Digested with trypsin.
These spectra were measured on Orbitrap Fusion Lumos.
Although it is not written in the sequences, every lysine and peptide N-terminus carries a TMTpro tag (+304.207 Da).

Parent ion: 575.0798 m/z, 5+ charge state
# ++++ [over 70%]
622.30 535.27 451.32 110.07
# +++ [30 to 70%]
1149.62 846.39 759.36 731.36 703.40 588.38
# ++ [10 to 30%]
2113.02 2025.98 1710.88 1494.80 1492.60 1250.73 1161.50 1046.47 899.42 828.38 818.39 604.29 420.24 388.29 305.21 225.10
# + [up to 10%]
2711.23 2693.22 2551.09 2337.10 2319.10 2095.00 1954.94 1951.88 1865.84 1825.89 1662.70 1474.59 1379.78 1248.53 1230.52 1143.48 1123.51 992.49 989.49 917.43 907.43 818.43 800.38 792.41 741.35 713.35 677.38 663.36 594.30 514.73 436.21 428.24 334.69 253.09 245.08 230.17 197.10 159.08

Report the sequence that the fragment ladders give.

Precursor (5+) at m/z 575.0798: neutral mass 2870.363 Da.

y ions: C-terminus first, starting mass water plus a proton (19.018):
y1 451.32: +432.30 = K(+304.21)
y2 588.38: +137.06 = H
y3 703.40: +115.02 = D
y4 818.43: +115.03 = D
y5 1250.73: +432.30 = K(+304.21)
y6 1379.78: +129.05 = E
y7 1494.80: +115.02 = D
y9 1710.88: +216.08 = perhaps C + L/I, or D + T, or E + S (order unknown)
y10 1825.89: +115.01 = D
y11 1954.94: +129.05 = E
y12 2025.98: +71.04 = A
y13 2113.02: +87.04 = S
y15 2337.10: +224.08 = perhaps H + S (order unknown)
The last y ion falls 534.27 short of MH+, which corresponds to a mass that would fit D + D, after taking off the terminal +304.21

The b-ion series, read from the N-terminus, with a start of 1.007 (one proton):
b1 420.24: +419.23 = D with the terminal +304.21
b2 535.27: +115.03 = D
b3 622.30: +87.03 = S
b4 759.36: +137.06 = H
b5 846.39: +87.03 = S
b6 917.43: +71.04 = A
b7 1046.47: +129.04 = E
b8 1161.50: +115.03 = D
b9 1248.53: +87.03 = S
b11 1492.60: +244.07 = perhaps D + E, or M(+15.99) + P (order unknown)

b 1248.53 plus y 1494.80 differs from the neutral mass plus two protons by 129.05 = E

DDSHSAEDSEDEKDDHK is the matched peptide, and its calculated mass is 2870.362 Da.

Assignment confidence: 99%
Assigned peaks: 110.07 (imm. H), 159.08 (internal SA), 197.10 (internal SH-CO), 225.10 (internal SH), 245.08 (internal ED), 253.09 (internal DH), 305.21 (intact tag), 420.24 (b1+), 451.32 (y1+), 514.73 (b7-H2O++), 535.27 (b2+), 588.38 (y2+), 594.30 (a3+), 604.29 (b3-H2O+), 622.30 (b3+), 663.36 (internal KDD), 677.38 (internal DEK), 703.40 (y3+), 731.36 (a4+), 741.35 (b4-H2O+), 759.36 (b4+), 792.41 (internal DEKD), 818.39 (a5+), 818.43 (y4+), 828.38 (b5-H2O+), 846.39 (b5+), 899.42 (b6-H2O+), 917.43 (b6+), 1046.47 (b7+), 1143.48 (b8-H2O+), 1161.50 (b8+), 1230.52 (b9-H2O+), 1248.53 (b9+), 1250.73 (y5+), 1379.78 (y6+), 1474.59 (b11-H2O+), 1492.60 (b11+), 1494.80 (y7+), 1710.88 (y9+), 1825.89 (y10+), 1954.94 (y11+), 2025.98 (y12+), 2095.00 (y13-H2O+), 2113.02 (y13+), 2319.10 (y15-H2O+), 2337.10 (y15+)